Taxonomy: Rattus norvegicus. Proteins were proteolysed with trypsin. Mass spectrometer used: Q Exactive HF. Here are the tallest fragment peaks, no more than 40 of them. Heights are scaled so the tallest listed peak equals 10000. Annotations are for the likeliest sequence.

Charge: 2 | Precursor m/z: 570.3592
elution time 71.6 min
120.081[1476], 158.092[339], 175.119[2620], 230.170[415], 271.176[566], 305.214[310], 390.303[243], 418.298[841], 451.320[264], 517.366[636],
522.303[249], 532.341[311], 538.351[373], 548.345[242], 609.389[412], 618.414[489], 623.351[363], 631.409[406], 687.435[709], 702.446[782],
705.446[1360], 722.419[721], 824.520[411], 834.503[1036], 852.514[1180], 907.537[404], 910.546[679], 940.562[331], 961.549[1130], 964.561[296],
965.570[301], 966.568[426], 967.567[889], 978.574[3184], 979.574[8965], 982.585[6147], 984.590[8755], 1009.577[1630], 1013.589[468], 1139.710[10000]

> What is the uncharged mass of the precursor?
1138.704 Da, the result of (m/z minus 1.00728) times 2.

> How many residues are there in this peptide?
Residues: 7.

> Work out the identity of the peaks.
175.119 = y1 +R, 522.303 = y4 +SFI, 623.351 = y5 +T, 722.419 = y6 +V, 418.298 = b1 +(+304.21)-L, 517.366 = b2 +V, 618.414 = b3 +T, 705.446 = b4 +S, 852.514 = b5 +F, 158.092 = y1-NH3, 271.176 = y2-NH3, 687.435 = b4-H2O, 834.503 = b5-H2O, 390.303 = a1, 824.520 = a5, 1139.710 = p, 120.081 = imm. F, 305.214 = whole tag

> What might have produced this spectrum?
(+304.21)-LVTSFIR (prob. 99%)

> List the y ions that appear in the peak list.
y1, y4, y5 and y6.

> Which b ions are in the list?
b1, b2, b3, b4 and b5.

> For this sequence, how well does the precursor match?
Error in ppm: +0.3 (calculated m/z 570.3590).

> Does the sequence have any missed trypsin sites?
No, none.